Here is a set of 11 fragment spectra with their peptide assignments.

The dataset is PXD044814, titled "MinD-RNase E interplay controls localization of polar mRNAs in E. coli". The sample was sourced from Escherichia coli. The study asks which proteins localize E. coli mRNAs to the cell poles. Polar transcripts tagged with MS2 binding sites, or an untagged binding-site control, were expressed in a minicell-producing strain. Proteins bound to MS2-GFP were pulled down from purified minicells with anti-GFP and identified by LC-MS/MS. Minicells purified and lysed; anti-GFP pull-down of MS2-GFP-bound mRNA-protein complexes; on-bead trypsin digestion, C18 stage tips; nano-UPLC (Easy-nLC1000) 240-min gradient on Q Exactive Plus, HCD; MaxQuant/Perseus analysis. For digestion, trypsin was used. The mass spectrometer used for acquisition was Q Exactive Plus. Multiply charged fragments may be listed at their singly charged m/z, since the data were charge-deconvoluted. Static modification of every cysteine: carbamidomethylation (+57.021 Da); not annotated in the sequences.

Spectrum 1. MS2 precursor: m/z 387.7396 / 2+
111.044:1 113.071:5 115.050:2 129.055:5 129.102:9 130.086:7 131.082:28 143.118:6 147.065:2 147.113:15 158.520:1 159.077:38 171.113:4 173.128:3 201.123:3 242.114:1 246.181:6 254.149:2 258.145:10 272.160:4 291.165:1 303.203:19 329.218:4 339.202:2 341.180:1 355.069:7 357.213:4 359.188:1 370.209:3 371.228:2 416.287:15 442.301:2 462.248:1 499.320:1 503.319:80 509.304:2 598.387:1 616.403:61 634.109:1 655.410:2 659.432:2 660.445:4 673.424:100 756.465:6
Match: TGLSLGVK
P(correct): 99%
PTMs: none
Calculated monoisotopic mass: 773.4647 Da
Bonds covered: 7 of 7
Source protein: Glycine betaine/proline betaine transport system ATP-binding protein ProV (proV, P14175)
Residues: 38-45
Peak annotations:
111.044 1 n/a
113.071 5 n/a
115.050 2 n/a
129.055 5 n/a
129.102 9 y1-H2O
130.086 7 y1-NH3
131.082 28 a2
143.118 6 int. GL-CO
147.065 2 n/a
147.113 15 y1
158.520 1 n/a
159.077 38 b2
171.113 4 int. GL
173.128 3 int. LS-CO
201.123 3 int. LS
242.114 1 n/a
246.181 6 y2
254.149 2 b3-H2O
258.145 10 int. GLS
272.160 4 b3
291.165 1 n/a
303.203 19 y3
329.218 4 n/a
339.202 2 n/a
341.180 1 b4-H2O
355.069 7 n/a
357.213 4 int. SLGV
359.188 1 n/a
370.209 3 n/a
371.228 2 int. GLSL
416.287 15 y4
442.301 2 n/a
462.248 1 n/a
499.320 1 n/a
503.319 80 y5
509.304 2 n/a
598.387 1 y6-H2O
616.403 61 y6
634.109 1 n/a
655.410 2 y7-H2O
659.432 2 n/a
660.445 4 n/a
673.424 100 y7
756.465 6 n/a

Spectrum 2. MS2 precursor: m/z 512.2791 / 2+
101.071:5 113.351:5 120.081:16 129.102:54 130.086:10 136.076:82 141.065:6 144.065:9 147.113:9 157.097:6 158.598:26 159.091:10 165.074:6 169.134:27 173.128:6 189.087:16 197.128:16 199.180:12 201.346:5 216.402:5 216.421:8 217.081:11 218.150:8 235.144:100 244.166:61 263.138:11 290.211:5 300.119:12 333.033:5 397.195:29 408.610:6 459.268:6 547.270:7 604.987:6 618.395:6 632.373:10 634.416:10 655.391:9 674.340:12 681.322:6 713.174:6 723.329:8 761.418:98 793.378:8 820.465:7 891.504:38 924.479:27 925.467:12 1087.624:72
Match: VYEQFLPK
P(correct): 99%
PTMs: none
Calculated monoisotopic mass: 1022.5437 Da
Bonds covered: 5 of 7
Source protein: Dihydrofolate reductase (folA, P0ABQ4)
Residues: 99-106
Peak annotations:
101.071 5 imm. Q
113.351 5 n/a
120.081 16 imm. F
129.102 54 y1-H2O
130.086 10 y1-NH3
136.076 82 imm. Y
141.065 6 n/a
144.065 9 n/a
147.113 9 y1
157.097 6 n/a
158.598 26 n/a
159.091 10 n/a
165.074 6 n/a
169.134 27 n/a
173.128 6 n/a
189.087 16 n/a
197.128 16 n/a
199.180 12 n/a
201.346 5 n/a
216.402 5 n/a
216.421 8 n/a
217.081 11 n/a
218.150 8 n/a
235.144 100 a2
244.166 61 y2
263.138 11 b2
290.211 5 n/a
300.119 12 n/a
333.033 5 n/a
397.195 29 n/a
408.610 6 n/a
459.268 6 n/a
547.270 7 n/a
604.987 6 n/a
618.395 6 n/a
632.373 10 y5
634.416 10 n/a
655.391 9 n/a
674.340 12 n/a
681.322 6 n/a
713.174 6 n/a
723.329 8 n/a
761.418 98 y6
793.378 8 n/a
820.465 7 n/a
891.504 38 n/a
924.479 27 y7
925.467 12 n/a
1087.624 72 n/a

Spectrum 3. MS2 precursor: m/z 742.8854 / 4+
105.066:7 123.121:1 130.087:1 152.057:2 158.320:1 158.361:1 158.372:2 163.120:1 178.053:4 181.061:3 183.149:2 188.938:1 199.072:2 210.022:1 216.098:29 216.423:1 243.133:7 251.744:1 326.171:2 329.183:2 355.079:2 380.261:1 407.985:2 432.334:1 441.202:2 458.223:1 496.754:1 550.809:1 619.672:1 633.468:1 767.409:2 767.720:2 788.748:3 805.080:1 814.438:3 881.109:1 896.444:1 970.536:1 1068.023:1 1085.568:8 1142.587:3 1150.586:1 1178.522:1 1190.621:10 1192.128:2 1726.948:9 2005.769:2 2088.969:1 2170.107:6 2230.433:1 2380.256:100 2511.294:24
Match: SQIEMPIDDNVVLNKGDVLQVSGDARR
P(correct): 90%
PTMs: none
Calculated monoisotopic mass: 2967.5084 Da
Bonds covered: 9 of 26
Source protein: Putative transport protein YbjL (ybjL, P60871)
Residues: 337-363
Peak annotations:
105.066 7 n/a
123.121 1 n/a
130.087 1 n/a
152.057 2 n/a
158.320 1 n/a
158.361 1 n/a
158.372 2 n/a
163.120 1 n/a
178.053 4 n/a
181.061 3 n/a
183.149 2 n/a
188.938 1 n/a
199.072 2 b2-NH3
210.022 1 n/a
216.098 29 b2
216.423 1 n/a
243.133 7 int. IE
251.744 1 n/a
326.171 2 int. PID
329.183 2 b3
355.079 2 n/a
380.261 1 n/a
407.985 2 n/a
432.334 1 n/a
441.202 2 b4-NH3
458.223 1 b4
496.754 1 n/a
550.809 1 y10^2+
619.672 1 n/a
633.468 1 n/a
767.409 2 n/a
767.720 2 n/a
788.748 3 n/a
805.080 1 n/a
814.438 3 y15^2+
881.109 1 n/a
896.444 1 n/a
970.536 1 y18^2+
1068.023 1 n/a
1085.568 8 y20^2+
1142.587 3 n/a
1150.586 1 n/a
1178.522 1 n/a
1190.621 10 y22^2+
1192.128 2 n/a
1726.948 9 y16
2005.769 2 n/a
2088.969 1 n/a
2170.107 6 y20
2230.433 1 n/a
2380.256 100 y22
2511.294 24 y23

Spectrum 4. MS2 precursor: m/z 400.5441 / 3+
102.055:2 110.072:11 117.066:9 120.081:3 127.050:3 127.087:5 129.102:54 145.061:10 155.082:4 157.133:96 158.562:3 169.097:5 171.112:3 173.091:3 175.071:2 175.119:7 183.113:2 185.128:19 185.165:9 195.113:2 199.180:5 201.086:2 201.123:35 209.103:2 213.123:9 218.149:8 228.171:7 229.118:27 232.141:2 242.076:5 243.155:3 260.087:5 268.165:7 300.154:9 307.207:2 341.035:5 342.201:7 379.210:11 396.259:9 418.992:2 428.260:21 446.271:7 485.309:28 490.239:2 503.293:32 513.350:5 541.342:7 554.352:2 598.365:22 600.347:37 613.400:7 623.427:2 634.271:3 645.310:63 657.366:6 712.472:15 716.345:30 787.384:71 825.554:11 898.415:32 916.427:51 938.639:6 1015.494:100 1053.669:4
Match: AIVEAAHEFGR
P(correct): 99%
PTMs: none
Calculated monoisotopic mass: 1198.6095 Da
Bonds covered: 8 of 10
Source protein: NAD(P) transhydrogenase subunit alpha (pntA, P07001)
Residues: 141-151
Peak annotations:
102.055 2 imm. E
110.072 11 imm. H
117.066 9 n/a
120.081 3 imm. F
127.050 3 n/a
127.087 5 n/a
129.102 54 n/a
145.061 10 n/a
155.082 4 n/a
157.133 96 a2
158.562 3 n/a
169.097 5 n/a
171.112 3 n/a
173.091 3 int. EA-CO
175.071 2 n/a
175.119 7 y1
183.113 2 n/a
185.128 19 b2
185.165 9 n/a
195.113 2 n/a
199.180 5 n/a
201.086 2 int. EA
201.123 35 int. VE-CO
209.103 2 int. AH
213.123 9 n/a
218.149 8 n/a
228.171 7 n/a
229.118 27 int. VE
232.141 2 y2
242.076 5 n/a
243.155 3 n/a
260.087 5 n/a
268.165 7 n/a
300.154 9 int. VEA
307.207 2 n/a
341.035 5 n/a
342.201 7 int. IVE
379.210 11 y3
396.259 9 n/a
418.992 2 n/a
428.260 21 n/a
446.271 7 n/a
485.309 28 n/a
490.239 2 y4-H2O
503.293 32 n/a
513.350 5 n/a
541.342 7 n/a
554.352 2 n/a
598.365 22 n/a
600.347 37 n/a
613.400 7 n/a
623.427 2 n/a
634.271 3 n/a
645.310 63 y5
657.366 6 n/a
712.472 15 n/a
716.345 30 y6
787.384 71 y7
825.554 11 n/a
898.415 32 y8-H2O
916.427 51 y8
938.639 6 n/a
1015.494 100 y9
1053.669 4 n/a

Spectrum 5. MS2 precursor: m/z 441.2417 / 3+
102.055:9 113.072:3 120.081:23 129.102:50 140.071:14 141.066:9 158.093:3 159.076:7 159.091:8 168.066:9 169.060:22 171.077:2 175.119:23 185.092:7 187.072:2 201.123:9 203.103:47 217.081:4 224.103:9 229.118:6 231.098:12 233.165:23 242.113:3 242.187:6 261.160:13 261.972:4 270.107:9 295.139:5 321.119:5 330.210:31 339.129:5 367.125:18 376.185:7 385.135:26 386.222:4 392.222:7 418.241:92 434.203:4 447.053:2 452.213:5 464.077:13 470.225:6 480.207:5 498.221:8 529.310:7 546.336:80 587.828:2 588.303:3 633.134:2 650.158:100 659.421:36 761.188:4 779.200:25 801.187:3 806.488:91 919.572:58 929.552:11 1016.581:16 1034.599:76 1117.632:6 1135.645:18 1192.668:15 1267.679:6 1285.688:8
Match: EGTDLFLKSGVR
P(correct): 99%
PTMs: none
Calculated monoisotopic mass: 1320.7038 Da
Bonds covered: 9 of 11
Source protein: Small ribosomal subunit protein uS4 (rpsD, P0A7W0)
Residues: 15-26
Peak annotations:
102.055 9 a1
113.072 3 n/a
120.081 23 imm. F
129.102 50 n/a
140.071 14 n/a
141.066 9 n/a
158.093 3 y1-NH3
159.076 7 a2
159.091 8 n/a
168.066 9 n/a
169.060 22 b2-H2O
171.077 2 n/a
175.119 23 y1
185.092 7 n/a
187.072 2 b2
201.123 9 int. DL-CO
203.103 47 n/a
217.081 4 int. TD
224.103 9 n/a
229.118 6 int. DL
231.098 12 n/a
233.165 23 int. LF-CO
242.113 3 n/a
242.187 6 int. LK
261.160 13 int. LF
261.972 4 n/a
270.107 9 b3-H2O
295.139 5 n/a
321.119 5 n/a
330.210 31 y6^2+
339.129 5 n/a
367.125 18 n/a
376.185 7 int. DLF
385.135 26 b4-H2O
386.222 4 n/a
392.222 7 n/a
418.241 92 y4
434.203 4 n/a
447.053 2 n/a
452.213 5 n/a
464.077 13 n/a
470.225 6 n/a
480.207 5 n/a
498.221 8 b5-H2O
529.310 7 y5-NH3
546.336 80 y5
587.828 2 y11-H2O^2+
588.303 3 n/a
633.134 2 n/a
650.158 100 n/a
659.421 36 y6
761.188 4 n/a
779.200 25 n/a
801.187 3 n/a
806.488 91 y7
919.572 58 y8
929.552 11 n/a
1016.581 16 y9-H2O
1034.599 76 y9
1117.632 6 y10-H2O
1135.645 18 y10
1192.668 15 y11
1267.679 6 n/a
1285.688 8 n/a

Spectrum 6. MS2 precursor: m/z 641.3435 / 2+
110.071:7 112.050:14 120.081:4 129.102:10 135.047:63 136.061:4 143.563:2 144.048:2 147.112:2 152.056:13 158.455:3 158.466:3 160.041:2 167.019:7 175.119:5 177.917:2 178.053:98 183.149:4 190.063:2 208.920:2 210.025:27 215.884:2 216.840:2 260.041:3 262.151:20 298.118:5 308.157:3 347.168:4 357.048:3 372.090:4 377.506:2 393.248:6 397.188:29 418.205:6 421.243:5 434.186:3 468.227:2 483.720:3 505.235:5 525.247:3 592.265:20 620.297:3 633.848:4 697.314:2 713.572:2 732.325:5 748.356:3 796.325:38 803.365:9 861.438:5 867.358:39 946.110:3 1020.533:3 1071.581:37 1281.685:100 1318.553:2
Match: (-17.03)-QVPILQKDDSR
P(correct): 90%
PTMs: cyclisation to pyroglutamate on the N-terminus
Calculated monoisotopic mass: 1280.6725 Da
Bonds covered: 7 of 10
Source protein: Glutaredoxin 2 (grxB, P0AC61)
Residues: 47-57
Peak annotations:
110.071 7 n/a
112.050 14 n/a
120.081 4 n/a
129.102 10 n/a
135.047 63 n/a
136.061 4 n/a
143.563 2 n/a
144.048 2 n/a
147.112 2 n/a
152.056 13 n/a
158.455 3 n/a
158.466 3 n/a
160.041 2 n/a
167.019 7 n/a
175.119 5 y1
177.917 2 n/a
178.053 98 n/a
183.149 4 n/a
190.063 2 n/a
208.920 2 n/a
210.025 27 n/a
215.884 2 n/a
216.840 2 n/a
260.041 3 n/a
262.151 20 y2
298.118 5 n/a
308.157 3 b3
347.168 4 n/a
357.048 3 n/a
372.090 4 n/a
377.506 2 n/a
393.248 6 a4
397.188 29 n/a
418.205 6 n/a
421.243 5 b4
434.186 3 n/a
468.227 2 n/a
483.720 3 n/a
505.235 5 n/a
525.247 3 n/a
592.265 20 n/a
620.297 3 y5
633.848 4 n/a
697.314 2 n/a
713.572 2 n/a
732.325 5 n/a
748.356 3 y6
796.325 38 n/a
803.365 9 n/a
861.438 5 y7
867.358 39 n/a
946.110 3 n/a
1020.533 3 b9
1071.581 37 y9
1281.685 100 n/a
1318.553 2 n/a

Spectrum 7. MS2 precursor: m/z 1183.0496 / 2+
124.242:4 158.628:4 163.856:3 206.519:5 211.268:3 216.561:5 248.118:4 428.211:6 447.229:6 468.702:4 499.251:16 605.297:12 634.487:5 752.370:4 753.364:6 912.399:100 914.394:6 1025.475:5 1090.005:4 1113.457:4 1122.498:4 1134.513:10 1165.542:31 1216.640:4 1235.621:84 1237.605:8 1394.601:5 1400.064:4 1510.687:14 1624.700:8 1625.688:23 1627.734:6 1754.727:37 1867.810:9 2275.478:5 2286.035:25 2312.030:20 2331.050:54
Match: AVEQALEDNCPLICFSASGGAR
P(correct): 90%
PTMs: only the fixed ones
Calculated monoisotopic mass: 2364.0838 Da
Bonds covered: 9 of 21
Source protein: Acetyl-coenzyme A carboxylase carboxyl transferase subunit beta (accD, P0A9Q6)
Residues: 145-166
Peak annotations:
124.242 4 n/a
158.628 4 n/a
163.856 3 n/a
206.519 5 n/a
211.268 3 n/a
216.561 5 n/a
248.118 4 n/a
428.211 6 b4
447.229 6 y5
468.702 4 n/a
499.251 16 b5
605.297 12 y7
634.487 5 n/a
752.370 4 y8
753.364 6 n/a
912.399 100 y9
914.394 6 n/a
1025.475 5 y10
1090.005 4 n/a
1113.457 4 b10-NH3
1122.498 4 n/a
1134.513 10 n/a
1165.542 31 n/a
1216.640 4 n/a
1235.621 84 y12
1237.605 8 n/a
1394.601 5 n/a
1400.064 4 n/a
1510.687 14 n/a
1624.700 8 y15
1625.688 23 n/a
1627.734 6 n/a
1754.727 37 n/a
1867.810 9 n/a
2275.478 5 n/a
2286.035 25 n/a
2312.030 20 n/a
2331.050 54 n/a

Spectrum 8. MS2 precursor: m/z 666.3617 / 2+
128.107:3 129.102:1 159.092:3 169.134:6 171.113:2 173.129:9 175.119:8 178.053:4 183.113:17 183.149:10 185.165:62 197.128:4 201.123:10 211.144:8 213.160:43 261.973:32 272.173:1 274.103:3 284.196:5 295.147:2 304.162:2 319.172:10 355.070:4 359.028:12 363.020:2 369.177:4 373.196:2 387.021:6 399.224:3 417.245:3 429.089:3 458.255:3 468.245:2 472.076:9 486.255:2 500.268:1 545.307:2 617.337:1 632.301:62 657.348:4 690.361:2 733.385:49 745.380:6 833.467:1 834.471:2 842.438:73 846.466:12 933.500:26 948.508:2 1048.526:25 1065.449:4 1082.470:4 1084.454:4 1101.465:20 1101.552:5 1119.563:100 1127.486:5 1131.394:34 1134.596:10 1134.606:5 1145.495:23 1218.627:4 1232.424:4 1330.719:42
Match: LVADSITSQLER
P(correct): 99%
PTMs: none
Calculated monoisotopic mass: 1330.7092 Da
Bonds covered: 10 of 11
Source protein: Small ribosomal subunit protein uS3 (rpsC, P0A7V5)
Residues: 115-126
Peak annotations:
128.107 3 n/a
129.102 1 n/a
159.092 3 n/a
169.134 6 n/a
171.113 2 int. VA
173.129 9 int. SI-CO
175.119 8 y1
178.053 4 n/a
183.113 17 int. SI-H2O
183.149 10 n/a
185.165 62 a2
197.128 4 n/a
201.123 10 int. SI
211.144 8 n/a
213.160 43 b2
261.973 32 n/a
272.173 1 n/a
274.103 3 int. ADS
284.196 5 b3
295.147 2 n/a
304.162 2 y2
319.172 10 n/a
355.070 4 n/a
359.028 12 n/a
363.020 2 n/a
369.177 4 n/a
373.196 2 n/a
387.021 6 n/a
399.224 3 b4
417.245 3 y3
429.089 3 n/a
458.255 3 n/a
468.245 2 b5-H2O
472.076 9 n/a
486.255 2 b5
500.268 1 n/a
545.307 2 y4
617.337 1 n/a
632.301 62 n/a
657.348 4 precursor-H2O^2+
690.361 2 n/a
733.385 49 y6
745.380 6 n/a
833.467 1 n/a
834.471 2 n/a
842.438 73 n/a
846.466 12 y7
933.500 26 y8
948.508 2 n/a
1048.526 25 y9
1065.449 4 n/a
1082.470 4 n/a
1084.454 4 n/a
1101.465 20 n/a
1101.552 5 y10-H2O
1119.563 100 y10
1127.486 5 n/a
1131.394 34 n/a
1134.596 10 n/a
1134.606 5 n/a
1145.495 23 n/a
1218.627 4 y11
1232.424 4 n/a
1330.719 42 n/a

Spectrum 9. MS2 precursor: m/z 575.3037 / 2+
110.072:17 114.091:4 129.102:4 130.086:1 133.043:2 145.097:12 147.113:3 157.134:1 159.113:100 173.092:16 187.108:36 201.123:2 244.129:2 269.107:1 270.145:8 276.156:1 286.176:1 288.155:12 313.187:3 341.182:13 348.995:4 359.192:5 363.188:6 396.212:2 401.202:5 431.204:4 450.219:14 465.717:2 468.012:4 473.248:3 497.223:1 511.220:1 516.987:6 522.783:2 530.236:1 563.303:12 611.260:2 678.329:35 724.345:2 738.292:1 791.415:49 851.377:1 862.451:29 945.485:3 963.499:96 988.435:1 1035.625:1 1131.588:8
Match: SVTAIDISSEK
P(correct): 99%
PTMs: none
Calculated monoisotopic mass: 1148.5925 Da
Bonds covered: 9 of 10
Source protein: Galactitol 1-phosphate 5-dehydrogenase (gatD, P0A9S4)
Residues: 187-197
Peak annotations:
110.072 17 n/a
114.091 4 n/a
129.102 4 y1-H2O
130.086 1 y1-NH3
133.043 2 n/a
145.097 12 int. TA-CO
147.113 3 y1
157.134 1 n/a
159.113 100 a2
173.092 16 int. TA
187.108 36 b2
201.123 2 int. VT
244.129 2 n/a
269.107 1 n/a
270.145 8 b3-H2O
276.156 1 y2
286.176 1 int. TAI
288.155 12 b3
313.187 3 n/a
341.182 13 b4-H2O
348.995 4 n/a
359.192 5 b4
363.188 6 y3
396.212 2 y7^2+
401.202 5 int. TAID
431.204 4 n/a
450.219 14 y4
465.717 2 n/a
468.012 4 n/a
473.248 3 y9-H2O^2+
497.223 1 n/a
511.220 1 n/a
516.987 6 n/a
522.783 2 y10-H2O^2+
530.236 1 n/a
563.303 12 y5
611.260 2 n/a
678.329 35 y6
724.345 2 n/a
738.292 1 n/a
791.415 49 y7
851.377 1 n/a
862.451 29 y8
945.485 3 y9-H2O
963.499 96 y9
988.435 1 n/a
1035.625 1 n/a
1131.588 8 n/a

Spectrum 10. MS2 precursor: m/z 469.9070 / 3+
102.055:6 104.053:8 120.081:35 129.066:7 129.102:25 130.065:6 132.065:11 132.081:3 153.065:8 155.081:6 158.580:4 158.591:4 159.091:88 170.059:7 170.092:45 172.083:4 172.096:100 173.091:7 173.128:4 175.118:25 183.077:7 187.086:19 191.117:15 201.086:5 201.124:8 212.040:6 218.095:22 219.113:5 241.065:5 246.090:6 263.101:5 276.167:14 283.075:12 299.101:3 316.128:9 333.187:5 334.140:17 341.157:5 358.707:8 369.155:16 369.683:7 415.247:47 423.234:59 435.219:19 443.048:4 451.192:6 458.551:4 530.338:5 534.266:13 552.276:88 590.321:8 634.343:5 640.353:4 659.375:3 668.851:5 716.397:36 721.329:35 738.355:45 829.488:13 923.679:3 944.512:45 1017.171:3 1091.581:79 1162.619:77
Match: NMAFDLGEKNIR
P(correct): 99%
PTMs: none
Calculated monoisotopic mass: 1406.6976 Da
Bonds covered: 8 of 11
Source protein: 7alpha-hydroxysteroid dehydrogenase (hdhA, P0AET9)
Residues: 172-183
Peak annotations:
102.055 6 imm. E
104.053 8 imm. M
120.081 35 imm. F
129.066 7 n/a
129.102 25 n/a
130.065 6 n/a
132.065 11 n/a
132.081 3 n/a
153.065 8 n/a
155.081 6 n/a
158.580 4 n/a
158.591 4 n/a
159.091 88 n/a
170.059 7 n/a
170.092 45 n/a
172.083 4 n/a
172.096 100 n/a
173.091 7 n/a
173.128 4 n/a
175.118 25 y1
183.077 7 n/a
187.086 19 n/a
191.117 15 n/a
201.086 5 n/a
201.124 8 n/a
212.040 6 n/a
218.095 22 a2
219.113 5 n/a
241.065 5 n/a
246.090 6 b2
263.101 5 n/a
276.167 14 n/a
283.075 12 n/a
299.101 3 n/a
316.128 9 n/a
333.187 5 n/a
334.140 17 int. AFD
341.157 5 n/a
358.707 8 y6^2+
369.155 16 n/a
369.683 7 n/a
415.247 47 y7^2+
423.234 59 n/a
435.219 19 n/a
443.048 4 n/a
451.192 6 n/a
458.551 4 n/a
530.338 5 y4
534.266 13 n/a
552.276 88 n/a
590.321 8 n/a
634.343 5 n/a
640.353 4 n/a
659.375 3 y5
668.851 5 n/a
716.397 36 y6
721.329 35 n/a
738.355 45 n/a
829.488 13 y7
923.679 3 n/a
944.512 45 y8
1017.171 3 n/a
1091.581 79 y9
1162.619 77 y10

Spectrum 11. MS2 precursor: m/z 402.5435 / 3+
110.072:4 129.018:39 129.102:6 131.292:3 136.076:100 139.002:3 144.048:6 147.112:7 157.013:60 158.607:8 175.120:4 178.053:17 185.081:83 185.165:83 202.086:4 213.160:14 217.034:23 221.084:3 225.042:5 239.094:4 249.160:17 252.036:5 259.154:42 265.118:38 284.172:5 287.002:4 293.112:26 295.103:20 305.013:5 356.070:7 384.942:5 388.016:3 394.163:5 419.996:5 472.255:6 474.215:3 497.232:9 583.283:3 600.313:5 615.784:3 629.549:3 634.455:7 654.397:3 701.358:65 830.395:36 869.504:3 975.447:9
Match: VIYETQSTHK
P(correct): 99%
PTMs: none
Calculated monoisotopic mass: 1204.6088 Da
Bonds covered: 7 of 9
Source protein: Inducible lysine decarboxylase (cadA, P0A9H4)
Residues: 358-367
Peak annotations:
110.072 4 imm. H
129.018 39 n/a
129.102 6 y1-H2O
131.292 3 n/a
136.076 100 imm. Y
139.002 3 n/a
144.048 6 n/a
147.112 7 y1
157.013 60 n/a
158.607 8 n/a
175.120 4 n/a
178.053 17 n/a
185.081 83 n/a
185.165 83 a2
202.086 4 n/a
213.160 14 b2
217.034 23 n/a
221.084 3 n/a
225.042 5 n/a
239.094 4 n/a
249.160 17 n/a
252.036 5 n/a
259.154 42 n/a
265.118 38 int. YE-CO
284.172 5 y2
287.002 4 n/a
293.112 26 int. YE
295.103 20 n/a
305.013 5 n/a
356.070 7 n/a
384.942 5 n/a
388.016 3 n/a
394.163 5 int. YET
419.996 5 n/a
472.255 6 y4
474.215 3 n/a
497.232 9 y8^2+
583.283 3 y5-NH3
600.313 5 y5
615.784 3 n/a
629.549 3 n/a
634.455 7 n/a
654.397 3 n/a
701.358 65 y6
830.395 36 y7
869.504 3 n/a
975.447 9 y8-H2O